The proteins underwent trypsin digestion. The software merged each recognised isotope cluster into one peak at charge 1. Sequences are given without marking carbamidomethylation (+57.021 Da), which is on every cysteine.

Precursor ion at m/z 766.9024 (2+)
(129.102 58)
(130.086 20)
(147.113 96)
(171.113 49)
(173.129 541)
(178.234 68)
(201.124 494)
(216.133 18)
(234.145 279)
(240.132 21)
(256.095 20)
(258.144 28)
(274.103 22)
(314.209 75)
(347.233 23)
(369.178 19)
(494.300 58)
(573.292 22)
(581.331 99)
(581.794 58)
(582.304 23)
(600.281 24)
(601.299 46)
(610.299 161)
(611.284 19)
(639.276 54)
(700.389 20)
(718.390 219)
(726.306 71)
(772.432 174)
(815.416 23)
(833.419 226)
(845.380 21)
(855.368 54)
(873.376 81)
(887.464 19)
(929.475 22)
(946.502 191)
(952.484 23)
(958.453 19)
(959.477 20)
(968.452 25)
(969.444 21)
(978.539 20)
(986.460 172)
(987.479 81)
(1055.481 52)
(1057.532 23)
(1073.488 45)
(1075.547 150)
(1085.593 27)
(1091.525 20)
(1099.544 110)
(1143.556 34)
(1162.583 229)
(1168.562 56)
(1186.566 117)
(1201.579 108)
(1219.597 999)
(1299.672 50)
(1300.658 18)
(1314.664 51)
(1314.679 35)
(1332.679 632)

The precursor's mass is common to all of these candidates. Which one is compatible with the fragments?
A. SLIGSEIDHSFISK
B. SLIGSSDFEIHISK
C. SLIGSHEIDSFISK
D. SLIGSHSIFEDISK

Candidate A.

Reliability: high
Fragment annotation: 1219.597 y11+, 1332.679 y12+, 173.129 a2+, 201.124 b2+, 234.145 y2+, 1162.583 y10+, 833.419 y7+, 718.390 y6+, 946.502 y8+, 610.299 y11++, 1075.547 y9+, 1186.566 b11+, 1201.579 y11-H2O+, 581.331 y5+, 147.113 y1+, 314.209 b3+, 494.300 y4+, 581.794 y10++, 129.102 y1-H2O+, 1168.562 b11-H2O+, 1314.664 y12-H2O+, 1299.672 b12+, 171.113 internal-IG, 601.299 y11-H2O++, 258.144 internal-IGS, 815.416 b8+, 347.233 y3+, 1057.532 y9-H2O+, 952.484 b9+, 274.103 internal-GSE, 929.475 y8-NH3+, 700.389 b7+, 130.086 y1-NH3+, 256.095 internal-GSE-H2O, 216.133 y2-H2O+